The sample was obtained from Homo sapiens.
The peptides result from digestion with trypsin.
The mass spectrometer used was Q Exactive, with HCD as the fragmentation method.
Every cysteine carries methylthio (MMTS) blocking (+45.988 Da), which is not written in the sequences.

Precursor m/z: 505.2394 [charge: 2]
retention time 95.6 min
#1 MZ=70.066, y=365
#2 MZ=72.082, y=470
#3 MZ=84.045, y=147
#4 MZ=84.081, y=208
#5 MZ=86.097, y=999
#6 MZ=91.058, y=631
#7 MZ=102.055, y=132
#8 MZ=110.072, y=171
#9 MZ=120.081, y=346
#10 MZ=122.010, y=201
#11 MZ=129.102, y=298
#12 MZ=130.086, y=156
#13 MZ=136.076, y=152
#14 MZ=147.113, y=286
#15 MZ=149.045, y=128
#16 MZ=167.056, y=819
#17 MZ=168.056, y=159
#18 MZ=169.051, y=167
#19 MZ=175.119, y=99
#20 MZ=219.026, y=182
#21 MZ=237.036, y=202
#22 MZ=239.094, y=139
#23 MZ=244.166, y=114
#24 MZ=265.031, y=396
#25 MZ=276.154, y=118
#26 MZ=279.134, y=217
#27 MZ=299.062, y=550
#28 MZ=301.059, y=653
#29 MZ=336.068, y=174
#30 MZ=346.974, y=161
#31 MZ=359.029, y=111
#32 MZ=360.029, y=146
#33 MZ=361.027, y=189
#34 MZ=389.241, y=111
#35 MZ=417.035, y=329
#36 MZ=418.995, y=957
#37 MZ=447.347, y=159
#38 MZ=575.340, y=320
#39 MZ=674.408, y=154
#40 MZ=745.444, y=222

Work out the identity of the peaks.
y1 +K at 147.113, y2 +E at 276.154, y3 +L at 389.241, y5 +SV at 575.340, y6 +V at 674.408, y7 +A at 745.444, b2 +CD at 265.031, b3 +A at 336.068, y1-H2O at 129.102, y1-NH3 at 130.086, a1 at 122.010, a2 at 237.036, imm. V at 72.082, imm. E-H2O at 84.045, imm. K-NH3 at 84.081, imm. L/I at 86.097, imm. E at 102.055

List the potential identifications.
{"CDAVSVLEK": "99%"}

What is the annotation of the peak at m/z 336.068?
The peak at m/z 336.068 is b3: the first 3 residues (CDA), charge 1+.

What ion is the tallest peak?
Identity of m/z 86.097: imm. L/I - the immonium ion of leucine or isoleucine.

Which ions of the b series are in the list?
b2 and b3.